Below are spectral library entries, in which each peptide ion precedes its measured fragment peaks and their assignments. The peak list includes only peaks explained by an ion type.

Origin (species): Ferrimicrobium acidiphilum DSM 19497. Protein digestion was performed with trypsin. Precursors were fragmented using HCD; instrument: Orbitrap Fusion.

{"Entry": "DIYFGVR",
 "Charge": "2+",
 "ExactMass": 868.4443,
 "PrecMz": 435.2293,
 "mz": [641.3411,624.3169,478.2777,368.1592,331.2092,314.1832,229.1182,201.1234,175.1185,136.0756,120.0808],
 "intensity": [100.0,5.7,44.9,4.4,21.4,4.7,11.5,97.8,12.0,28.3,3.3],
 "label": ["y5","y5-NH3","y4","YFG internal","y3","y3-NH3","b2","a2","y1","imm(Y)","imm(F)"]}
Reliability: almost certain

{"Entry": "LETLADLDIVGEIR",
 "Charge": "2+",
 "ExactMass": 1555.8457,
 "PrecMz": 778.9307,
 "mz": [1443.7700,1425.7505,1314.7256,1213.6781,1100.5946,1029.5579,1011.5378,914.5296,871.4421,853.4251,801.4462,769.9224,738.3980,686.4192,648.8621,643.3282,625.3149,573.3344,474.2656,457.2682,439.2527,429.2711,417.2448,415.2176,344.1798,326.1694,300.1537,288.2019,286.1748,243.1325,231.0968,215.1375,213.0867,175.1171],
 "intensity": [1.7,1.8,42.2,29.3,100.0,79.3,1.9,31.4,3.4,2.4,41.9,4.9,1.5,23.2,2.1,5.7,4.5,19.3,23.4,2.6,6.0,2.5,2.7,4.2,24.7,20.2,5.0,7.1,2.2,28.7,1.6,23.5,2.4,3.2],
 "label": ["y13","y13-H2O","y12","y11","y10","y9","y9-H2O","y8","b8","b8-H2O","y7","precursor-H2O 2+","b7-H2O","y6","y12-H2O 2+","b6","b6-H2O","y5","y4","b4","b4-H2O","a4","y3","ETLA internal","b3","b3-H2O","LAD internal","y2","TLA internal","b2","ET internal","a2","ET-H2O internal","y1"]}
Reliability: almost certain

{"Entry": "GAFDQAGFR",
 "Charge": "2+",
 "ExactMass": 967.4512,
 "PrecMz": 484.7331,
 "mz": [840.4044,693.3351,676.3138,578.3066,561.2827,450.2483,420.7050,412.1900,391.1588,379.2083,322.1900,263.1030,235.1084,175.1181,129.0656,120.0807,101.0707],
 "intensity": [42.9,100.0,6.1,62.0,12.4,49.2,15.0,7.9,10.3,29.8,6.8,19.6,6.1,10.9,7.2,76.5,19.0],
 "label": ["y7","y6","y6-NH3","y5","y5-NH3","y4","y7 2+","y7-NH3 2+","b4","y3","y2","FD internal","FD-CO internal","y1","b2","imm(F)","a2"]}
Reliability: almost certain

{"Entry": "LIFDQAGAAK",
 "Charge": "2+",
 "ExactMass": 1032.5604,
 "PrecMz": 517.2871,
 "mz": [920.4871,807.4000,660.3331,545.3035,528.2734,508.2785,417.2483,404.2030,346.2084,261.1591,233.1657,227.1753,218.1491,199.1801,120.0804,101.0706],
 "intensity": [7.1,100.0,16.7,8.3,3.1,3.5,3.6,5.2,3.8,2.0,2.5,14.9,1.9,47.8,7.5,4.3],
 "label": ["y9","y8","y7","y6","y6-NH3","precursor-H2O 2+","y5","y8 2+","y4","IF internal","IF-CO internal","b2","y2","a2","imm(F)","imm(Q)"]}
Reliability: almost certain